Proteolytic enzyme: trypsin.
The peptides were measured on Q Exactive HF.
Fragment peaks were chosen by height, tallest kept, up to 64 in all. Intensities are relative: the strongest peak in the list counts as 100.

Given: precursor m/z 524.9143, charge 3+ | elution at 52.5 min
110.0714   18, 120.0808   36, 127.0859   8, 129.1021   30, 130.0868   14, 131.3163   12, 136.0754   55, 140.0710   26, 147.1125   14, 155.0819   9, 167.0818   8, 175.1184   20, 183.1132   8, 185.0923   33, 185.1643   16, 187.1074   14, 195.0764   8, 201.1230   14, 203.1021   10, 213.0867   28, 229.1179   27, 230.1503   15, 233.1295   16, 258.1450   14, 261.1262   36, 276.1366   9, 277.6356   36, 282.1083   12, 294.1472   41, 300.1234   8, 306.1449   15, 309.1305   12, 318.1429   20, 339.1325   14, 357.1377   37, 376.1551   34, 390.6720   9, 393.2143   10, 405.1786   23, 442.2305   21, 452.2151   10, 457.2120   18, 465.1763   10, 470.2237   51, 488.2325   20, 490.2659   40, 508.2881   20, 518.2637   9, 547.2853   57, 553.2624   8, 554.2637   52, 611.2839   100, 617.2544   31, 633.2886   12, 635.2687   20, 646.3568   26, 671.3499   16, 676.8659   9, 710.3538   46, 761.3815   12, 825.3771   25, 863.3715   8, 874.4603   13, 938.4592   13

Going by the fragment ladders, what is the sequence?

The precursor has m/z 524.9143 and charge 3+, which gives a neutral mass of 1571.721 Da.

Here is the y series, read from the C-terminus and starting from water plus a proton (19.018):
y1 147.1125: +128.0947 = K
y2 294.1472: +147.0347 = M(+15.99)
y3 457.2120: +163.0648 = Y
y4 554.2637: +97.0517 = P
y5 611.2839: +57.0202 = G
y6 710.3538: +99.0699 = V
y7 825.3771: +115.0233 = D
y8 938.4592: +113.0821 = L/I
From the final y ion to the whole peptide (MH+): 634.27 = an unread stretch

Beginning at a proton (1.007), read the b ions from the N-terminus:
b? 488.2325: +487.2252 = an unread stretch
b? 635.2687: +147.0362 = M(+15.99)
b? 863.3715: +228.1028 = maybe D + L/I, or E + V, or M + P, or N + N; order not shown

The steps fix (487.2252 Da)M(ox)LDVGPYM(ox)K, where a mass stands for residues that they leave open. Each L may be isoleucine.

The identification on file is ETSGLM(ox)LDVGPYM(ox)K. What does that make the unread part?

487.2252 = ETSGL (calculated 487.228)
Calculated mass 1571.721 Da; observed 1571.721 Da.

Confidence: firm
Identified fragments:
* 127.0859 = internal GP-CO
* 129.1021 = y1-H2O
* 130.0868 = y1-NH3
* 136.0754 = immonium Y
* 147.1125 = y1
* 155.0819 = internal GP
* 201.1230 = internal LD-CO
* 203.1021 = a2
* 213.0867 = b2-H2O
* 229.1179 = internal LD
* 230.1503 = y2-CH4SO
* 233.1295 = internal LM(ox)-CO
* 258.1450 = internal SGL
* 261.1262 = internal LM(ox)
* 276.1366 = y2-H2O
* 277.6356 = y4++
* 294.1472 = y2
* 300.1234 = b3-H2O
* 306.1449 = y5++
* 318.1429 = internal GPY
* 357.1377 = b4-H2O
* 376.1551 = internal M(ox)LD
* 393.2143 = y3-CH4SO
* 405.1786 = internal SGLM(ox)
* 457.2120 = y3
* 465.1763 = internal GPYM(ox)
* 470.2237 = b5-H2O
* 488.2325 = b5
* 490.2659 = y4-CH4SO
* 547.2853 = y5-CH4SO
* 554.2637 = y4
* 611.2839 = y5
* 617.2544 = b6-H2O
* 635.2687 = b6
* 646.3568 = y6-CH4SO
* 710.3538 = y6
* 761.3815 = y7-CH4SO
* 825.3771 = y7
* 863.3715 = b8
* 874.4603 = y8-CH4SO
* 938.4592 = y8